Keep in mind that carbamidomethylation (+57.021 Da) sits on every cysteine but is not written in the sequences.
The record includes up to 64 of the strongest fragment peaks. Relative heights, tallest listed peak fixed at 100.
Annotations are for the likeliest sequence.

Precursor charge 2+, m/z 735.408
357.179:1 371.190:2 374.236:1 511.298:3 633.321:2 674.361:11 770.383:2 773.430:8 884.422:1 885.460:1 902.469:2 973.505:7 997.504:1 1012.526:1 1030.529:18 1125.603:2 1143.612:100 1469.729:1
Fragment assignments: b4 = 371.190; b6 = 633.321; b7 = 770.383; b8 = 884.422; b9 = 997.504; b10 = 1125.603
Possible peptides: {"IGAEVYHNLKNVI": "probable, 90%"}
PTMs: none; Elemental formula: C67H108N18O19; Calculated mass: 1468.8038 Da; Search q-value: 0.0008; Observed mass: 1468.801 Da; Specificity: one end was not made by the enzyme

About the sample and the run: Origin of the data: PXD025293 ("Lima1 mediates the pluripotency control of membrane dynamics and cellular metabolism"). The origin of the sample is Mus musculus. Conditions of this sample: treatment: proximity-dependent biotinylation of Lima1 interactors; extract: anti-biotin antibody enrichment of biotinylated peptides. The digest was prepared with trypsin. Instrument of acquisition: timsTOF Pro. Peaks come from MaxQuant's processed lists, in which most multiply charged fragments are given as 1+.